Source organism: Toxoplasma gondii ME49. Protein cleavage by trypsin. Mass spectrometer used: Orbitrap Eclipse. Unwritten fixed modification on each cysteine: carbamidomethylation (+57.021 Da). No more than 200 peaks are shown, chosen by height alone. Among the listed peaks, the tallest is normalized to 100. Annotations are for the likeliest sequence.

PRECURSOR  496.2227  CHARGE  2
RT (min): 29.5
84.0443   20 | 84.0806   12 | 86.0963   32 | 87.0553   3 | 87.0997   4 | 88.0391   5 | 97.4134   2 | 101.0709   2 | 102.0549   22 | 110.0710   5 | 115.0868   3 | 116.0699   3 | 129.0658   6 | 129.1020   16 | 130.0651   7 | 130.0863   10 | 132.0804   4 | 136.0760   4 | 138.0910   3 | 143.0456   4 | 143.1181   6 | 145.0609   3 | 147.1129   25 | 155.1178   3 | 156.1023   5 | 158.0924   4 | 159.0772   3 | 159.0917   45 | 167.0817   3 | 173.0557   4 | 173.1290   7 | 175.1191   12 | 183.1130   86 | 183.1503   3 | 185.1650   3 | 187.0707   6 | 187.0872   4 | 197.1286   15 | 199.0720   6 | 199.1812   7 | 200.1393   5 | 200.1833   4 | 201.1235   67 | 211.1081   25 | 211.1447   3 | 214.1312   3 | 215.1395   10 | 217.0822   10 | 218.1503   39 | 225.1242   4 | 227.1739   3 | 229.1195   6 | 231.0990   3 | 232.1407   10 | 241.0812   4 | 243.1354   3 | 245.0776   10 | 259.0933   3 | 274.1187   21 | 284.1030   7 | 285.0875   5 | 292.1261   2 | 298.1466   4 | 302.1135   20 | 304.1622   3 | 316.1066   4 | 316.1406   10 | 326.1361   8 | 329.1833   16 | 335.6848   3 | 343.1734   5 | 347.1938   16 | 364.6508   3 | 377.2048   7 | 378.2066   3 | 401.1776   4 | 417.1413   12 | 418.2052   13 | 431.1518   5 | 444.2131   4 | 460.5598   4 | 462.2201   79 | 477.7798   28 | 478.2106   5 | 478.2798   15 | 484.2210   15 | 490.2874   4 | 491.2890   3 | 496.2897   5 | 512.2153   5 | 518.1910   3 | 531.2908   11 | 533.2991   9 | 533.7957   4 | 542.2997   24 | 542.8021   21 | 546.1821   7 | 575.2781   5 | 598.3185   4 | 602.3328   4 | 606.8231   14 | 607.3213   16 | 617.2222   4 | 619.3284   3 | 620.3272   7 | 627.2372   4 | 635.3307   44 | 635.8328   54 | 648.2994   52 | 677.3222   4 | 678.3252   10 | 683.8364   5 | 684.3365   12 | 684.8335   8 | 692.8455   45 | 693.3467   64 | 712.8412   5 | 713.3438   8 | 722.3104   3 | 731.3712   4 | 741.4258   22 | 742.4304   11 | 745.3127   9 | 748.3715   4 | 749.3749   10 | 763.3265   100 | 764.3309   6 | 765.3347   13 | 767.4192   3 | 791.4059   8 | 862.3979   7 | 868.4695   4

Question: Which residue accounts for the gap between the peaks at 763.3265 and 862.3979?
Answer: Gap 99.0714: valine (V), residue mass 99.0684.

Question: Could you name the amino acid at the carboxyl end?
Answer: Lysine, i.e. K.

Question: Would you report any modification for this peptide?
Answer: Modifications to report: none.

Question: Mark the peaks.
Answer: {"147.11": "y1 +K", "218.15": "y2 +A", "347.19": "y3 +E", "462.22": "y4 +D", "648.30": "y5 +W", "763.33": "y6 +D", "862.40": "y7 +V", "229.12": "b2 +EV", "129.10": "y1-H2O", "130.09": "y1-NH3", "200.14": "y2-H2O", "329.18": "y3-H2O", "444.21": "y4-H2O", "316.14": "y5-NH3++", "745.31": "y6-H2O", "211.11": "b2-H2O", "326.14": "b3-H2O", "512.22": "b4-H2O", "627.24": "b5-H2O", "102.05": "a1", "201.12": "a2", "417.14": "int. DWD", "546.18": "int. DWDE", "84.04": "imm. E-H2O", "84.08": "imm. K-NH3", "88.04": "imm. D", "159.09": "imm. W", "764.33": "y6 iso1"}

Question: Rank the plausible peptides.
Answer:
* EVDWDEAK (secure, 99%)
Probable second peptide in the scan: ELEELTEK, charge 2, m/z 495.75; its peaks: b2 243.14, y3 377.20, y4 490.29, y5 619.33, y6 748.37